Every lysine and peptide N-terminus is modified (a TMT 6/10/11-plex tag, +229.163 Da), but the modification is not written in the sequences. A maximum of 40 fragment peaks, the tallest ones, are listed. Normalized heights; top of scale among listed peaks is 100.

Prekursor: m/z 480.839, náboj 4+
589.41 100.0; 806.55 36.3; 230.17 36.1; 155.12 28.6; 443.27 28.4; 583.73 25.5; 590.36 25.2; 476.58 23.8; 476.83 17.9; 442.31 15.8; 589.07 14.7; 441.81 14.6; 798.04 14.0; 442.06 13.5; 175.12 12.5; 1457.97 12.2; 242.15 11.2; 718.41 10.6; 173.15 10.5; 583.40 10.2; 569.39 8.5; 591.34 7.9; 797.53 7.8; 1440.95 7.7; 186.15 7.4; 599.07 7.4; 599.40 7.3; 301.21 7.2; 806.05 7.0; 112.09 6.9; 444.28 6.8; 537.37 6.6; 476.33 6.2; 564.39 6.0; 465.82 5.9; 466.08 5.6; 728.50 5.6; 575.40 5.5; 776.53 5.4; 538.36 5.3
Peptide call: ALKFIKKR 0.90
Formula: C80[13C]16H166N18[15N]4O17
Backbone bonds with an ion: 3 of 7
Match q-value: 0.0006
Neutral mass: 1919.327 Da
Stretches of unproven order: L2-K3, F4-K7
Ion assignments: 112.09 imm. R-NH3, 175.12 y(1), 230.17 cleaved tag, 301.21 b(1), 476.33 parent-H2O++++, 476.58 parent-NH3++++, 476.83 parent-NH3++++ M+1, 575.40 y(5)++

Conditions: Organisms in this study: Homo sapiens and Rattus norvegicus. For digestion, Arg-C was used. For these measurements the instrument was Orbitrap Fusion Lumos and fragmentation was done by HCD.